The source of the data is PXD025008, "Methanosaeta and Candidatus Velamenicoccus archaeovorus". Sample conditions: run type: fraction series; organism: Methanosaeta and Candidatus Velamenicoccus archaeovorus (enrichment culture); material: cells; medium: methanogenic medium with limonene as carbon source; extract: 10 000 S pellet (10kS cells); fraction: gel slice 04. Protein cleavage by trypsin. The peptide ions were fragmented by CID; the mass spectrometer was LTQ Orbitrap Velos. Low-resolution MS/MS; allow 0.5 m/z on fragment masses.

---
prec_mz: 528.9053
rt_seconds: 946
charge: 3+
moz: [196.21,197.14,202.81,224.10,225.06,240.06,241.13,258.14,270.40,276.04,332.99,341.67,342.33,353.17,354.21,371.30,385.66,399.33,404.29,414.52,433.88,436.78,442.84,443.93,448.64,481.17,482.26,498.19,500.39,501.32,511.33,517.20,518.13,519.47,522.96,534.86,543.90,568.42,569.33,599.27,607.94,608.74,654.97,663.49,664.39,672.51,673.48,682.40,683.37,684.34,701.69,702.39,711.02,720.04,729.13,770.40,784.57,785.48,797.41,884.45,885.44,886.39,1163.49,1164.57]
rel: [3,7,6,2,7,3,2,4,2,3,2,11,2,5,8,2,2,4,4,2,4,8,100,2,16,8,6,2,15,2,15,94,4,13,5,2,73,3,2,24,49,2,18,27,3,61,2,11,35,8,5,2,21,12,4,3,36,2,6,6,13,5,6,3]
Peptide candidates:
* QIEQSDSDYDKEK: very strong
PTMs: none | Formula: C65H101N17O29 | Calculated monoisotopic mass: 1583.6951 Da | Precursor error: -0.7 ppm | Order not shown by the fragments: E12-K13
Fragment assignments: y7^2+ 442.84; y9^2+ 543.90; y11^2+ 672.51; y10^2+ 607.94; b6-H2O 683.37; y11-H2O^2+ 663.49; b12-H2O^2+ 711.02; y11^3+ 448.64; y8^2+ 500.39; b8-H2O 885.44; y4 519.47; b12^2+ or y12-H2O^2+ 720.04; y5 682.40; y5^2+ 341.67; b3-NH3 354.21; b6-H2O iso1 684.34; b4-H2O 481.17; b2-NH3 225.06; y6 797.41; y7 884.45; y3^2+ 202.81; b10-H2O 1163.49; b3-H2O 353.17; y2-H2O 258.14; y12^2+ 729.13; y3 404.29; y6^2+ 399.33; b7-H2O 770.40; b10-H2O iso1 1164.57; y2 276.04; b3 371.30; b7-H2O^2+ 385.66